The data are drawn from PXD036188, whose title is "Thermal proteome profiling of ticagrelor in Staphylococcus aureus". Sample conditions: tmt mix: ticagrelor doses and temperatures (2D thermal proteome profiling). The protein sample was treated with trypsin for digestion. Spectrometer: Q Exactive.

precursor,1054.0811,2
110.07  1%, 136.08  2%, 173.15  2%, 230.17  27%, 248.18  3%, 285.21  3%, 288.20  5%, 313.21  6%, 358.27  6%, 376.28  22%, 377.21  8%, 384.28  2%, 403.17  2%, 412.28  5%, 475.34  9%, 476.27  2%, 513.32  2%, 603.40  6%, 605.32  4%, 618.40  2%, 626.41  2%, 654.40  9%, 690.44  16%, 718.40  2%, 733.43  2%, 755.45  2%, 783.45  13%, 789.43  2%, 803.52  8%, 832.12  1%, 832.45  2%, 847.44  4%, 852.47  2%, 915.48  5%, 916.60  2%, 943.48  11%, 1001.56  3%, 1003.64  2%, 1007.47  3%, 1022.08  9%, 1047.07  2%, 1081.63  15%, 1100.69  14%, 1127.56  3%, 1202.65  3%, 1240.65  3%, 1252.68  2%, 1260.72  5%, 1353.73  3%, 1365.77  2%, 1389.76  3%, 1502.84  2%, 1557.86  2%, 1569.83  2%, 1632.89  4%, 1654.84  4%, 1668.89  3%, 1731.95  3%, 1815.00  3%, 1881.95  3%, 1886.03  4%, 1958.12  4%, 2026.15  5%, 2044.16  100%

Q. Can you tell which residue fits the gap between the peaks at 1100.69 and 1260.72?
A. The residue matching the gap of 160.03 is cysteine (C) with carbamidomethylation, residue mass 160.03.

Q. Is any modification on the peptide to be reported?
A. Yes, namely a TMT 6/10/11-plex tag on the N-terminus, oxidation on M1, carbamidomethylation on C6 and a TMT 6/10/11-plex tag on K14.

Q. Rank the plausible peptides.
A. [+229.1629]-M[+15.9949]VELEC[+57.0215]PSIISQVK[+229.1629]
Confidence: 0.99
Alternative assignments: none close

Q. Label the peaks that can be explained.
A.
376.28,y1
475.34,y2
603.40,y3
690.44,y4
803.52,y5
916.60,y6
1003.64,y7
1100.69,y8
1260.72,y9
1389.76,y10
1502.84,y11
377.21,b1
476.27,b2
605.32,b3
718.40,b4
847.44,b5
1007.47,b6
358.27,y1-H2O
412.28,b2-CH4SO
654.40,b4-CH4SO
783.45,b5-CH4SO
943.48,b6-CH4SO
1127.56,b8-CH4SO
1240.65,b9-CH4SO
1353.73,b10-CH4SO
1022.08,parent-CH4SO++
403.17,int LEC[+57.0215]
230.17,intact tag

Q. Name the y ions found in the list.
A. y1, y2, y3, y4, y5, y6, y7, y8, y9, y10 and y11.

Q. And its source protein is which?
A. Thiamine-binding protein (ACR79_03010, W8TWR9), residues 65 to 78; the same sequence is also encoded elsewhere (other genes: 7).

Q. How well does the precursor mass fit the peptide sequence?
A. Calc. m/z 1054.0808, error +0.3 ppm.

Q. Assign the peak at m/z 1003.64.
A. The peak at m/z 1003.64 belongs to y7, i.e. the last 7 residues (SIISQVK), charge 1+.